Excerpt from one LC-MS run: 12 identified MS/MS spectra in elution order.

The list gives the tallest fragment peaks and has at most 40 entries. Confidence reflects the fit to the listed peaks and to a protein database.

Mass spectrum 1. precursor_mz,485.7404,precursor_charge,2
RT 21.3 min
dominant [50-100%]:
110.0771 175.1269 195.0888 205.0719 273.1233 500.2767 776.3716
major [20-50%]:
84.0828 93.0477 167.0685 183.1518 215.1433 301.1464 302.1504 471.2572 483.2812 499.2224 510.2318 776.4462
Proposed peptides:
* GHFEPIDR - probable, 90%
Monoisotopic mass: 969.4668 Da
Assigned peaks: b2 (195.0888) | y2-NH3 (273.1233) | y4 (500.2767) | y6 (776.3716)

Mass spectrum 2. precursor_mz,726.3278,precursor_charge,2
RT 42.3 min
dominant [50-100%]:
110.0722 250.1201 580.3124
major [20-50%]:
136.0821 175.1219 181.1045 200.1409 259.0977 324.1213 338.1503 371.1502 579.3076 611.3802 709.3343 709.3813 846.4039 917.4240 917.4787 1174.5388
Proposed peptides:
* NYQEAHEELYR - secure, 99%
Monoisotopic mass: 1450.6477 Da
Assigned peaks: H immonium (110.0722) | y1 (175.1219) | a2 (250.1201) | y4 (580.3124) | y5 (709.3343) | y6 (846.4039) | y7 (917.4240) | y9 (1174.5388)

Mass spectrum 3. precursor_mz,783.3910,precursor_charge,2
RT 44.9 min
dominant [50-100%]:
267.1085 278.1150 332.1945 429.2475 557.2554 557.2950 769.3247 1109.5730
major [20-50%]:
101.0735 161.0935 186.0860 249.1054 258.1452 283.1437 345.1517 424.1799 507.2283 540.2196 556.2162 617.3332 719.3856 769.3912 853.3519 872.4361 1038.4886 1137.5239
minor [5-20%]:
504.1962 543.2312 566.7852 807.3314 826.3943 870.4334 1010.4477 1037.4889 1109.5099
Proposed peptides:
* GLRDDPDTPAVPGQK - probable, 90%
Monoisotopic mass: 1564.7845 Da
Assigned peaks: y2-NH3 (258.1452) | y3 (332.1945) | y4 (429.2475) | b5-NH3 (540.2196) | b5 (557.2554) | b7 (769.3247) | b8-NH3 (853.3519) | b10 (1038.4886) | b11 (1137.5239)

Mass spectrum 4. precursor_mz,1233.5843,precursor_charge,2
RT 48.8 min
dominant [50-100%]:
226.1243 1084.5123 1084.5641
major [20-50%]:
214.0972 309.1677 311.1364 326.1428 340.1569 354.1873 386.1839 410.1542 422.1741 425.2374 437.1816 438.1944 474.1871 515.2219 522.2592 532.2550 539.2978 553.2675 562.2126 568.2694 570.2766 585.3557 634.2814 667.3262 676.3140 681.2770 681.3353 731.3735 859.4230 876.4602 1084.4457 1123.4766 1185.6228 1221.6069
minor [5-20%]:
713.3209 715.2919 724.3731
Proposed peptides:
* ANTNNVTPQNNLTPQQAQQEQK - probable, 90%
Monoisotopic mass: 2465.1895 Da
Assigned peaks: PQN internal (340.1569) | b5 (515.2219) | y4 (532.2550) | PQQAQ internal (553.2675) | PQQAQQ internal (681.3353) | y6 (731.3735) | y7 (859.4230) | y15^2 (876.4602) | y9 (1084.5123) | y10 (1185.6228)

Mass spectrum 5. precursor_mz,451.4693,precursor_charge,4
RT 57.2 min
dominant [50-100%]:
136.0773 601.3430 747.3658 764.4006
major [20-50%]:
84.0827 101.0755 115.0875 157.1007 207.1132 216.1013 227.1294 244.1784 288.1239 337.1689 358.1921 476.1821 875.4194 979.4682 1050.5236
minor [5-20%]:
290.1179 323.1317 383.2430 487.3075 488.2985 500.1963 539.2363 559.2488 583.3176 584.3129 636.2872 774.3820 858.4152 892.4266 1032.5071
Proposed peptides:
* VGAYGSSMASQYNSRPK - probable, 90%
Monoisotopic mass: 1801.8417 Da
Assigned peaks: K-NH3 immonium (84.0827) | Y immonium (136.0773) | b2 (157.1007) | SQ internal (216.1013) | SMA internal (290.1179) | y3-NH3 (383.2430) | y4 (487.3075) | y5-H2O (583.3176) | y5-NH3 (584.3129) | y5 (601.3430) | y6-NH3 (747.3658) | y6 (764.4006) | y7-NH3 (875.4194) | y8 (979.4682) | y9-H2O (1032.5071) | y9 (1050.5236)

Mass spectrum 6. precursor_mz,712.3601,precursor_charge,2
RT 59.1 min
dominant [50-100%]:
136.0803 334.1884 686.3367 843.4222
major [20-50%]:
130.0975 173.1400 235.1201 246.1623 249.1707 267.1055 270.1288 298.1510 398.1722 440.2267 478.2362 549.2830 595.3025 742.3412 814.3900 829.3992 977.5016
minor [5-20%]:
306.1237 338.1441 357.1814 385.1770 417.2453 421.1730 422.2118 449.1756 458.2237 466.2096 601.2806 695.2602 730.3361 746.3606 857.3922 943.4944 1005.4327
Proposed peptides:
* IGYLYQHAETTK - secure, 99%
Monoisotopic mass: 1422.7143 Da
Assigned peaks: b3 (334.1884) | HAE internal (338.1441) | y4 (478.2362) | y5 (549.2830) | y6 (686.3367) | y7 (814.3900) | b7-H2O (857.3922) | y8 (977.5016)

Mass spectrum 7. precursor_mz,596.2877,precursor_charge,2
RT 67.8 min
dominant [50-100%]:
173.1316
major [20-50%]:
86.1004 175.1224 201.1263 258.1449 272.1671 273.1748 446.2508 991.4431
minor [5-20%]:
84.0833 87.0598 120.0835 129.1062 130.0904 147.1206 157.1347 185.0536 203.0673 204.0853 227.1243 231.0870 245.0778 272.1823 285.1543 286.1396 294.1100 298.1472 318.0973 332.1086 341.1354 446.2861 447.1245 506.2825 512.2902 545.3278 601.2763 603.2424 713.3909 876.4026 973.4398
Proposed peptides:
* SLDSDEVGLEK - probable, 90%
Monoisotopic mass: 1190.5667 Da
Assigned peaks: y1-NH3 (130.0904) | a2 (173.1316) | DS-H2O internal (185.0536) | b2 (201.1263) | DS internal (203.0673) | DE internal (245.0778) | y2-H2O (258.1449) | y5^2 (273.1748) | EVG internal (286.1396) | b3-H2O (298.1472) | SDE internal (332.1086) | y4 (446.2508) | DSDE internal (447.1245) | y5 (545.3278) | y8 (876.4026) | y9-H2O (973.4398) | y9 (991.4431)

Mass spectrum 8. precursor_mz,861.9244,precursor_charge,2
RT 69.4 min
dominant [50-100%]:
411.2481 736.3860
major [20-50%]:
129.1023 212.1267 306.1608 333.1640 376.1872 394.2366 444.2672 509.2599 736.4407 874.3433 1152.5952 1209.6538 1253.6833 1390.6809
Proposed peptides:
* FGQHTSESIPIDHVR - probable, 90%
Monoisotopic mass: 1721.8485 Da
Assigned peaks: b3 (333.1640) | y3 (411.2481) | y4-NH3 (509.2599) | y6 (736.3860) | b8 (874.3433) | y10 (1152.5952) | y11 (1253.6833) | y12 (1390.6809)

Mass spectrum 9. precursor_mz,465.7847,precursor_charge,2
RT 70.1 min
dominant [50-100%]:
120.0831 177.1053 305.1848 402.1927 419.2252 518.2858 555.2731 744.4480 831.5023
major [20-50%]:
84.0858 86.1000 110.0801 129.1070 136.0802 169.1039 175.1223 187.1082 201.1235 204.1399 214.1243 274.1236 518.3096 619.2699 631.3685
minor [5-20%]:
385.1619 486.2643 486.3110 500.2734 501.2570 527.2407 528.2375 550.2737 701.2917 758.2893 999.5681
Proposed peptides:
* VSLIVNTGK - secure, 99%
Monoisotopic mass: 929.5546 Da
Assigned peaks: b2-H2O (169.1039) | b2 (187.1082) | SL internal (201.1235) | y2 (204.1399) | y3 (305.1848) | y4-NH3 (402.1927) | y4 (419.2252) | y5-H2O (500.2734) | y5-NH3 (501.2570) | y5 (518.2858) | y6 (631.3685) | y7 (744.4480) | y8 (831.5023)

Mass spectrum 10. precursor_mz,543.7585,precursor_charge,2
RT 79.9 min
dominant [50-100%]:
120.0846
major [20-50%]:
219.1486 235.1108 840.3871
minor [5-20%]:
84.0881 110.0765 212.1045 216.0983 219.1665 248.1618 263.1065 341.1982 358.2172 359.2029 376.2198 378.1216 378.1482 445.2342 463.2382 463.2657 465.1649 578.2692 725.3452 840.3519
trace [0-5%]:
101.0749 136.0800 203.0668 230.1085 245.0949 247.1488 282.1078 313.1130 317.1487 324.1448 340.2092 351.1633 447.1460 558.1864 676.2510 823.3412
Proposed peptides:
* FVDFDSQTK - secure, 99%
Monoisotopic mass: 1085.5029 Da
Assigned peaks: a1 (120.0846) | DS internal (203.0668) | SQ internal (216.0983) | a2 (219.1486) | DF-CO internal (235.1108) | b2 (247.1488) | y2 (248.1618) | DF internal (263.1065) | SQT internal (317.1487) | y3-H2O (358.2172) | y3-NH3 (359.2029) | y3 (376.2198) | y4-H2O (445.2342) | y4 (463.2382) | DFDS internal (465.1649) | y5 (578.2692) | y6 (725.3452) | y7-NH3 (823.3412) | y7 (840.3871)

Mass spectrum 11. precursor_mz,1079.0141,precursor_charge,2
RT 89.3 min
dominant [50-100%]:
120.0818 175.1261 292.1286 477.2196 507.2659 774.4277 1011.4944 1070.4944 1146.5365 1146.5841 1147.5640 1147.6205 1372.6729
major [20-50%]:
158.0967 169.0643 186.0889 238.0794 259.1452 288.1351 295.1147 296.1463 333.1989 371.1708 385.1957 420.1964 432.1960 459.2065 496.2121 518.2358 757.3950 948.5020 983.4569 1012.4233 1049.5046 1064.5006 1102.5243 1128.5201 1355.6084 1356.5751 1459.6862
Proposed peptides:
* GQSGFFGSSRPTSSPAVSSGTR - probable, 90%
Monoisotopic mass: 2156.0247 Da
Assigned peaks: F immonium (120.0818) | a2 (158.0967) | b2-NH3 (169.0643) | y1 (175.1261) | b2 (186.0889) | y2-NH3 (259.1452) | y3 (333.1989) | QSGF internal (420.1964) | b5-H2O (459.2065) | b5 (477.2196) | y5 (507.2659) | y8-NH3 (757.3950) | y8 (774.4277) | y10 (948.5020) | b21-NH3^2 (983.4569) | b10 (1011.4944) | y11 (1049.5046) | parent-NH3^2 (1070.4944) | y12 (1146.5841) | y14-NH3 (1372.6729) | y15-NH3 (1459.6862)

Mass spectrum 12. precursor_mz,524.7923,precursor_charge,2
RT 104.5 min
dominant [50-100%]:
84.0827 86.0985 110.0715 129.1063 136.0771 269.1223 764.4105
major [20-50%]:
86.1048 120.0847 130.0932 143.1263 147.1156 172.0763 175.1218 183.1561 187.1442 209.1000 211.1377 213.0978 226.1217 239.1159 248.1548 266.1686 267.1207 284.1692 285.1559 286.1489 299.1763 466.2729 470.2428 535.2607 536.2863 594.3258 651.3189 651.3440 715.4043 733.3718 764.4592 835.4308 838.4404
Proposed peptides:
* NGIGIQVGYK - probable, 90%
* NGLGIQVGYK - outside chance, 10%
Monoisotopic mass: 1047.5713 Da
Assigned peaks (best match): K-NH3 immonium (84.0827) | L/I immonium (86.0985) | y1-H2O (129.1063) | Y immonium (136.0771) | y1 (147.1156) | b2 (172.0763) | b3 (285.1559) | GIQ internal (299.1763) | y4 (466.2729) | y5 (594.3258) | y7 (764.4105)

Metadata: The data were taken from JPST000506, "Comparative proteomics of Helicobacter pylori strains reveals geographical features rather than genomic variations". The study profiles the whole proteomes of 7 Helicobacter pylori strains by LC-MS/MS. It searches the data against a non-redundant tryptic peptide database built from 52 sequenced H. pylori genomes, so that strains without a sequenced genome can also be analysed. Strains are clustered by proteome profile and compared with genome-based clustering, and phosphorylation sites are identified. Conditions of this sample: organism: Helicobacter pylori. Digestion was done with trypsin.